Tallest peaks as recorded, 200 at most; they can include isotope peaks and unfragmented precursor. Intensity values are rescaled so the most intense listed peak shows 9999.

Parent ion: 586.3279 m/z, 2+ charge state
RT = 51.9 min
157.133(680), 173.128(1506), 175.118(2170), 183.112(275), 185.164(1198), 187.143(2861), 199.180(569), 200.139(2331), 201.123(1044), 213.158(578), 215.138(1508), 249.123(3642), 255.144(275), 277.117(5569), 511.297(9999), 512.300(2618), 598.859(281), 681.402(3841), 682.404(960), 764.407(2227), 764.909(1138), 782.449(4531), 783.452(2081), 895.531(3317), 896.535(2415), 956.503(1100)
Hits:
  FELTGIPAAPR (99%)
Modified residues: none
Formula: C54H86N14O15
Calculated mass: 1170.6397 Da
Intensity explained: 78%
Cleavages seen: 5 of 10
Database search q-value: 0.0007
Labelled peaks:
ion	m/z
y1 +R	175.118
y5	511.297
y7 +GI	681.402
y8 +T	782.449
y9 +L	895.531
b2 +FE	277.117
y2-NH3	255.144
a2	249.123
int. LT-CO	187.143
int. LT	215.138
y5 iso1	512.300
y7 iso1	682.404
y8 iso1	783.452
y9 iso1	896.535

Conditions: The proteins underwent trypsin digestion. The peptides were measured on Q Exactive HF.